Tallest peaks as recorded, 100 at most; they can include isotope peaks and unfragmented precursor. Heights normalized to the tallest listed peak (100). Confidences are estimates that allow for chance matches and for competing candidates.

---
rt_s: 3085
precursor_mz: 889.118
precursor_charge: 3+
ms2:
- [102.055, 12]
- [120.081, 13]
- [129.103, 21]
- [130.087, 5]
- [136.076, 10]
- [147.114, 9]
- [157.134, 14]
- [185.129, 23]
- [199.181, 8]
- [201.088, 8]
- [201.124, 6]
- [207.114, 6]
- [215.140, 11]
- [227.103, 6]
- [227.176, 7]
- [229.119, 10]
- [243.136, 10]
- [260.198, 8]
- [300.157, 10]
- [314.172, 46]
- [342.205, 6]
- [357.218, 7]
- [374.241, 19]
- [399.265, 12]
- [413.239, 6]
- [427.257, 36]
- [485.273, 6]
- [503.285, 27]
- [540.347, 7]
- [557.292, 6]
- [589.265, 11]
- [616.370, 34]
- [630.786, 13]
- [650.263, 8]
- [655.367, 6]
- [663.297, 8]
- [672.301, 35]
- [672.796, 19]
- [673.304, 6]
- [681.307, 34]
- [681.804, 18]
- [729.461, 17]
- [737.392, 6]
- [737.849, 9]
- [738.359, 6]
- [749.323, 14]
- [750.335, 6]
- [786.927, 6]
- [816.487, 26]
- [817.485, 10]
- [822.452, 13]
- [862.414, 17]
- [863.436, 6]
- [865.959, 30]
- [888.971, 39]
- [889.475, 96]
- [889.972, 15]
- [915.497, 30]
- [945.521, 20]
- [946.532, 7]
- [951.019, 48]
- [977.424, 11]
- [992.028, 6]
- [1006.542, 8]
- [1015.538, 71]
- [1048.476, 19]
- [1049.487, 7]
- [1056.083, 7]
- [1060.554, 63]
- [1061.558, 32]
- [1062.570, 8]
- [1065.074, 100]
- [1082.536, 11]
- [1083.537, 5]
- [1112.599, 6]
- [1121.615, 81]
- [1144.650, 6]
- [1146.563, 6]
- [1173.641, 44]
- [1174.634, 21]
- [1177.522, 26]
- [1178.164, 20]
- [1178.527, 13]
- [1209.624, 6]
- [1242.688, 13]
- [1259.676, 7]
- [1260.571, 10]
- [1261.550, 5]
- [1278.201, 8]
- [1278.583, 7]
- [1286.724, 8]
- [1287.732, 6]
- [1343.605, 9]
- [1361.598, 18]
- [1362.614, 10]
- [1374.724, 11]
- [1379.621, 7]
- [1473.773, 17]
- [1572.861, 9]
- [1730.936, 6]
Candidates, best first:
1. SFDYHVIDAETTLLDESILENLK (confident, 99%)
Theoretical neutral mass: 2664.3170 Da
Backbone bonds with an ion: 17 of 22
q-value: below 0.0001
Protein's organism: Methanococcus maripaludis
Observed mass: 2664.332 Da
Stretches of unproven order: S1-H5, D8-A9
Interpreted peaks: 147.11 (y1+), 260.20 (y2+), 374.24 (y3+), 503.29 (y4+), 616.37 (y5+), 729.46 (y6+), 816.49 (y7+), 945.52 (y8+), 1060.55 (y9+), 1173.64 (y10+), 1286.72 (y11+), 650.26 (b5+), 749.32 (b6+), 862.41 (b7+), 1048.48 (b9+), 1177.52 (b10+), 589.27 (b10++), 1278.58 (b11+), 1379.62 (b12+), 1146.56 (b20++), 129.10 (y1-H2O+), 130.09 (y1-NH3+), 357.22 (y3-NH3+), 485.27 (y4-H2O+), 1260.57 (b11-H2O+), 630.79 (b11-H2O++), 1361.60 (b12-H2O+), 681.31 (b12-H2O++), 737.85 (b13-H2O++), 207.11 (a2+), 300.16 (int. IDA), 342.21 (int. LLD), 102.06 (imm E), 120.08 (imm F), 136.08 (imm Y), 681.80 (b12-H2O++ M+1), 817.49 (y7+ M+1), 946.53 (y8+ M+1), 1049.49 (b9+ M+1), 1061.56 (y9+ M+1), 1062.57 (y9+ M+2), 1178.53 (b10+ M+1), 1287.73 (y11+ M+1)

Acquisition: Species listed for the study: Nitratidesulfovibrio vulgaris str. Hildenborough and Methanococcus maripaludis S2. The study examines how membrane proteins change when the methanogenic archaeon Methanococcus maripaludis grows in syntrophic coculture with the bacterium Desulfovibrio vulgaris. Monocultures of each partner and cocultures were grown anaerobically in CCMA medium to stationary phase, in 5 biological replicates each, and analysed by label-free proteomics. Conditions of this sample: treatment: monoculture; material: whole cells; medium: CCMA medium, anaerobic, 37 °C; time: stationary phase. Proteolysis was carried out with trypsin. Spectra were acquired by HCD fragmentation; the instrument was Orbitrap Exploris 480.